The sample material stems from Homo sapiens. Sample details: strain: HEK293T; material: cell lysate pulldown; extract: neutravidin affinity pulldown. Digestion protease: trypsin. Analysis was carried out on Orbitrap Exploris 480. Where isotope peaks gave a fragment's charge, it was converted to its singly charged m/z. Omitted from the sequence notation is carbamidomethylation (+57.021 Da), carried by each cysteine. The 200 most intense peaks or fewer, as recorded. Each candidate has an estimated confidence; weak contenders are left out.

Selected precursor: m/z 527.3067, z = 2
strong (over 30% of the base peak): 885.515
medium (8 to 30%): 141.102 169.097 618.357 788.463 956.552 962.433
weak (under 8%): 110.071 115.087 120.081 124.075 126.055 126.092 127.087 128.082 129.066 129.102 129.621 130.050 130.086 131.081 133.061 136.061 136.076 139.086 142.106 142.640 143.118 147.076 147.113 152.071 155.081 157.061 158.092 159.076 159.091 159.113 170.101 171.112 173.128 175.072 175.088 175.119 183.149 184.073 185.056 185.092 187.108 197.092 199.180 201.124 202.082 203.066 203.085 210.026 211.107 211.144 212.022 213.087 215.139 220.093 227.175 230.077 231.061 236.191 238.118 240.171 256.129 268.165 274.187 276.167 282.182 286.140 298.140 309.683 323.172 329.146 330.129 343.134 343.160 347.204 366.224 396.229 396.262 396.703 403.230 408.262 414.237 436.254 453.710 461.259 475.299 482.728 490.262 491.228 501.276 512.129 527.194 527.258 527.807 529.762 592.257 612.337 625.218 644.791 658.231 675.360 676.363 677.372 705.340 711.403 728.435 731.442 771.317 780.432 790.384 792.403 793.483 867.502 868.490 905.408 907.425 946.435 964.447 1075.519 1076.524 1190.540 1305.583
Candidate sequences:
1. PAPGIKSEVR | confident
Modified residues: none | Elemental formula: C46H80N14O14 | Monoisotopic mass: 1052.5978 Da | Precursor error: +1.0 ppm | Intensity explained: 60% | Cleavages seen: 9 of 9 | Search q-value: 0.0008 | Source protein: Methylcrotonoyl-CoA carboxylase subunit alpha, mitochondrial (MCCC1, Q96RQ3) | Observed mass: 1052.599 Da | Specificity: one end was not made by the enzyme
Peak identities:
y8+: 885.52
y7+: 788.46
a2+: 141.10
y9+: 956.55
b2+: 169.10
y5+: 618.36
y2+: 274.19
y1+: 175.12
int(PG): 155.08
y4+: 490.26
y6+: 731.44
int(PGI): 268.17
int(PGIKSE): 612.34
y8-H2O+: 867.50
int(PGIK): 396.26
int(PG-CO): 127.09
y6++: 366.22
b2+ isotope: 170.10
y8-NH3+: 868.49
y5++: 309.68
a5+: 408.26
int(GI): 171.11
y1-NH3+: 158.09
b8+: 780.43
b4+: 323.17
b5+: 436.25
y3+: 403.23
int(GI-CO): 143.12
a2+ isotope: 142.11